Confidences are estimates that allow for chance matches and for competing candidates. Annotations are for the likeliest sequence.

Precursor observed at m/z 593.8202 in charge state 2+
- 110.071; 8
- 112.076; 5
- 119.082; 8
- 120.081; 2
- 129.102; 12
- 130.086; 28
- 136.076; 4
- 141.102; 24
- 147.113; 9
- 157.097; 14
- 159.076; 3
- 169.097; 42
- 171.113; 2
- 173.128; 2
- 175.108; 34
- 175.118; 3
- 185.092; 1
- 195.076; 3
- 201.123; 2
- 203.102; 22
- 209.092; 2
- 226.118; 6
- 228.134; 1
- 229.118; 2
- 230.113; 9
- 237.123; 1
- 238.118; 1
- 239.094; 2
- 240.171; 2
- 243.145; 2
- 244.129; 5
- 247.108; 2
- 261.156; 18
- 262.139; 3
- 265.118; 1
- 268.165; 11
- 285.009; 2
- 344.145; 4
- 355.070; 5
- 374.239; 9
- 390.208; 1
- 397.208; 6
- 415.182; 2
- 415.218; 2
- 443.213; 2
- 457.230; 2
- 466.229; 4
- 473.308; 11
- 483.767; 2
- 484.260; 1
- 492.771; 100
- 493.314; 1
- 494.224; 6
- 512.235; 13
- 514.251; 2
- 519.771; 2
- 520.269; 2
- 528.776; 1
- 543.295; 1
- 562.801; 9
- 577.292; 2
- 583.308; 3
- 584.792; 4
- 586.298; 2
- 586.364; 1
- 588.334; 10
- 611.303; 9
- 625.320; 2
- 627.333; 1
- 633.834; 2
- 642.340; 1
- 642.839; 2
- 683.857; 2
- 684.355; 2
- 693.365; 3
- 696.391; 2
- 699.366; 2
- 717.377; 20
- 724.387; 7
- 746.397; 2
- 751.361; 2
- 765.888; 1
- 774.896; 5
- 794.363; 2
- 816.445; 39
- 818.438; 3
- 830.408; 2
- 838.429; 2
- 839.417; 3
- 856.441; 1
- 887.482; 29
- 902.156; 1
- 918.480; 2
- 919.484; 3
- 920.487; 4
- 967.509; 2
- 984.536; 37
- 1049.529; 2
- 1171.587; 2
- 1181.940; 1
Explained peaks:
mz,ion
147.113,y1
261.156,y2
374.239,y3
473.308,y4
588.334,y5
717.377,y6
816.445,y7
887.482,y8
984.536,y9
492.771,y9++
543.295,y10++
203.102,b2
129.102,y1-H2O
130.086,y1-NH3
243.145,y2-H2O
244.129,y2-NH3
699.366,y6-H2O
967.509,y9-NH3
483.767,y9-H2O++
484.260,y9-NH3++
185.092,b2-H2O
175.108,a2
141.102,internal PA-CO
169.097,internal PA
171.113,internal AV
201.123,internal VE-CO
228.134,internal LN
229.118,internal VE
268.165,internal PAV
344.145,internal VED
397.208,internal PAVE
415.182,internal AVED
443.213,internal VEDV
457.230,internal EDVL
512.235,internal PAVED
611.303,internal PAVEDV
First choice: TTPAVEDVLNK
Conf.: confident, 99%
Precursor mass error: +1.5 ppm; Intensity explained: 73%; Cleavages seen: 10 of 10; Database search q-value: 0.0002; Neutral mass: 1185.626 Da; Order not shown by the fragments: none

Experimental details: The sample originates from Phaffia rhodozyma. The sample: strain: CBS 6938; genotype: wild type; material: cells; time: 12 h culture; extract: K-ε-GG ubiquitin remnant peptide enrichment. The protein sample was treated with trypsin for digestion. Acquisition details: instrument Q Exactive HF-X, fragmentation HCD.